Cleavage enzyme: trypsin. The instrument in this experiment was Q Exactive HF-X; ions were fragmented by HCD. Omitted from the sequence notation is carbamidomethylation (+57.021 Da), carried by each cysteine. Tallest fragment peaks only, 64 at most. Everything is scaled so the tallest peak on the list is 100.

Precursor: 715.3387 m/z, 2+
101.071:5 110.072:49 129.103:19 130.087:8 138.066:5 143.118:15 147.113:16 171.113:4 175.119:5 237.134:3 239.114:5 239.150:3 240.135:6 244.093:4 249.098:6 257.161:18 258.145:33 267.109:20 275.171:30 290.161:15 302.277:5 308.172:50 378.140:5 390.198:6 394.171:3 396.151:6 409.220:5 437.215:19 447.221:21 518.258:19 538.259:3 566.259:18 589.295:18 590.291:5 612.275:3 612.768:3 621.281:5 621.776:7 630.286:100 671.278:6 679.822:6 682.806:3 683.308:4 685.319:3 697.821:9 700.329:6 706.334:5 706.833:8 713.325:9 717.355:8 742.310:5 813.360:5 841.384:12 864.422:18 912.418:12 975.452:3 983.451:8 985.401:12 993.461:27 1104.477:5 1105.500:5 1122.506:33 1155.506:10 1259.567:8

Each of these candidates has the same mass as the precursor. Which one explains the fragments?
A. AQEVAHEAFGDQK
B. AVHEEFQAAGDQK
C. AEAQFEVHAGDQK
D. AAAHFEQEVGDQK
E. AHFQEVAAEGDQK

B = AVHEEFQAAGDQK. Tally of matched b and y ions: 7 for A, 22 for B, 9 for C, 7 for D and 7 for E.

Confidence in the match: 0.99
Assigned peaks: 101.07 (Imm-Q) | 110.07 (Imm-H) | 129.10 (y1-H2O) | 130.09 (y1-NH3) | 143.12 (a2) | 147.11 (y1) | 171.11 (b2) | 237.13 (int VH) | 239.11 (int HE-CO) | 244.09 (int DQ) | 249.10 (int HE-H2O) | 257.16 (y2-H2O) | 258.15 (y2-NH3) | 267.11 (int HE) | 275.17 (y2) | 290.16 (b3-H2O) | 308.17 (b3) | 378.14 (int HEE-H2O) | 390.20 (y3) | 396.15 (int HEE) | 409.22 (a4) | 437.22 (b4) | 447.22 (y4) | 518.26 (y5) | 538.26 (a5) | 566.26 (b5) | 589.30 (y6) | 621.28 (y11-H2O++) | 621.78 (y11-NH3++) | 630.29 (y11++) | 679.82 (y12++) | 700.33 (y7-NH3) | 706.33 (parent-H2O++) | 706.83 (parent-NH3++) | 713.33 (b6) | 717.36 (y7) | 841.38 (b7) | 864.42 (y8) | 912.42 (b8) | 975.45 (y9-H2O) | 983.45 (b9) | 993.46 (y9) | 1122.51 (y10) | 1155.51 (b11) | 1259.57 (y11)